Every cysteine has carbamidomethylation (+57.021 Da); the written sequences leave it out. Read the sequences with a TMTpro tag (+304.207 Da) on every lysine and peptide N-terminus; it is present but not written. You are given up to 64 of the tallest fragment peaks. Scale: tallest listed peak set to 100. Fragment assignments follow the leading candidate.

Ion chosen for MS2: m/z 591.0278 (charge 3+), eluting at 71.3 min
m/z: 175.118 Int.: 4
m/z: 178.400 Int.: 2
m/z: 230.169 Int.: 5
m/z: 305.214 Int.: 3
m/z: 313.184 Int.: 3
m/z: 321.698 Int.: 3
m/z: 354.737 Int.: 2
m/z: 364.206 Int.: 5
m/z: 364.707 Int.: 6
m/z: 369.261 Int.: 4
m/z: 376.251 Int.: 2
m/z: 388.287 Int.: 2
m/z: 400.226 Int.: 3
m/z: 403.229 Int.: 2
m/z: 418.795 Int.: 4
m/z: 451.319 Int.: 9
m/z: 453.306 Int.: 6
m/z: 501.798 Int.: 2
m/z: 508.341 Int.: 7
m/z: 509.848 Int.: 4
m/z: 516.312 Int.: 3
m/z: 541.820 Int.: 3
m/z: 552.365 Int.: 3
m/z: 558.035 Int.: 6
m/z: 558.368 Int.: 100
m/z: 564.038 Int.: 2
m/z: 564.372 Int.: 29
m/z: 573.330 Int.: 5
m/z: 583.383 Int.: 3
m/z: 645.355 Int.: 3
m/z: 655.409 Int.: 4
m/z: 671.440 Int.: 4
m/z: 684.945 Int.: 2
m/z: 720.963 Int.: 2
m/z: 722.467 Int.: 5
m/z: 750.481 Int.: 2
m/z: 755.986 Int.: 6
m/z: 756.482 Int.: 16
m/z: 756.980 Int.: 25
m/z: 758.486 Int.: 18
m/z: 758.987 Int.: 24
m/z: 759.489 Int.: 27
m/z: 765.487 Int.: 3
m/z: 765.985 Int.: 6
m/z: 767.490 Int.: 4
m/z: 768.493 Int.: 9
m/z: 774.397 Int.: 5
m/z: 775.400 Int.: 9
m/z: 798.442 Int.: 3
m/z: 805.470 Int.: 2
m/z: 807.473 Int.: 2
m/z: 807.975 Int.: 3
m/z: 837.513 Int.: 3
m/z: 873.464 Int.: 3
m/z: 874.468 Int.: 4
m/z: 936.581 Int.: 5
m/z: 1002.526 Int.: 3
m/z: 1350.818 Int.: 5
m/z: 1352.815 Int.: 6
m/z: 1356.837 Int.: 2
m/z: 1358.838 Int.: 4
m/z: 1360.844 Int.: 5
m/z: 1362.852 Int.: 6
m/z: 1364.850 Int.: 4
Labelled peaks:
intact tag 305.214
b1++ 369.261
b2++ 418.795
y1 451.319
b3-H3PO4++ 453.306
y2 508.341
b4-H3PO4++ 509.848
prec-H3PO4+++ 558.368
b5-H3PO4++ 583.383
y3 655.409
y4-H2O 750.481
y4 768.493
y5-H3PO4 837.513
y6-H3PO4 936.581
Proposed sequence: KVS[Phospho]LFGK, almost certain
PTMs: phosphorylation on S3 | Calculated mass: 1770.0626 Da | Precursor error: -0.6 ppm | Intensity explained: 35% | Backbone bonds with an ion: 6 of 6 | From protein: Kinetochore protein NDC80 homolog (NDC80, O14777) | Species: Homo sapiens | Measured neutral mass: 1770.062 Da | Residues the ladder does not order: none

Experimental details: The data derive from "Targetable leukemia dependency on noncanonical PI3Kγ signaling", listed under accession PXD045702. The sample was prepared from Homo sapiens. Sample details: extract: phosphopeptide enrichment (Fe-NTA). Protease used: trypsin. Data were collected with HCD fragmentation on Orbitrap Fusion Lumos.